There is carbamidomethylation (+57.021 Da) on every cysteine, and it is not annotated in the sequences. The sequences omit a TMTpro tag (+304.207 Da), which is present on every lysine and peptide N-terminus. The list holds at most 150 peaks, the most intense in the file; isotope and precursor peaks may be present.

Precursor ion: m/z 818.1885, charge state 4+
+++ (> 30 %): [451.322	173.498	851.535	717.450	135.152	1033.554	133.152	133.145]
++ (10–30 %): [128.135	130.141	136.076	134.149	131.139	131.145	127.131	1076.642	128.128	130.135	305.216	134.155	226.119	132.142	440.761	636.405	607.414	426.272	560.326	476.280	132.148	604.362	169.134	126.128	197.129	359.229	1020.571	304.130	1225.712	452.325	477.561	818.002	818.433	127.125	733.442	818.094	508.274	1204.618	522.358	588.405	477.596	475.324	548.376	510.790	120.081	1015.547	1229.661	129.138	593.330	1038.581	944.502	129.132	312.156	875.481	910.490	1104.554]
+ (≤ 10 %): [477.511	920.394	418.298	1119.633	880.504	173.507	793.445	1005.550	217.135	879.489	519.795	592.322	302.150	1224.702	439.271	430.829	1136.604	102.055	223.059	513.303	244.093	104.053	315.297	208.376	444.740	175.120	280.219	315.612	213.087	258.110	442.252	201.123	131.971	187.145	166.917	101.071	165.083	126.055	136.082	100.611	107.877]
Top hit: AVEIYASVAQLTPVDSEALENEANK, 90%
Mods: only the fixed ones
Chemical formula: C131[13C]14H235N31[15N]4O49
Calculated monoisotopic mass: 3268.7324 Da
Intensity explained: 45%
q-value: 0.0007
From protein: Laminin subunit gamma-1 (Lamc1, P02468)
Protein positions: 1262-1286
Protein's organism: Mus musculus
Peak annotations: immonium Q at 101.071; immonium E at 102.055; reporter ion at 126.128; reporter ion at 127.125; reporter ion at 127.131; reporter ion at 128.128; reporter ion at 128.135; reporter ion at 129.132; reporter ion at 129.138; reporter ion at 130.135; reporter ion at 130.141; reporter ion at 131.139; reporter ion at 131.145; reporter ion at 132.142; reporter ion at 132.148; reporter ion at 133.145; reporter ion at 133.152; reporter ion at 134.149; reporter ion at 134.155; reporter ion at 135.152; immonium Y at 136.076; intact tag at 305.216; internal PVD at 312.156; y1 at 451.322; y1 iso1 at 452.325; b2 at 475.324; b3 at 604.362; y3 at 636.405; b4 at 717.450; y5 at 879.489; b5 at 880.504; b7-H2O at 1020.571; b7 at 1038.581; b8-H2O at 1119.633

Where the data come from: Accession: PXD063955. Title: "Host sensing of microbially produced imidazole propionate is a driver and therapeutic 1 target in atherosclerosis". The specimen is from Mus musculus. Protein cleavage by trypsin. MS/MS on Orbitrap Fusion, fragmentation by HCD.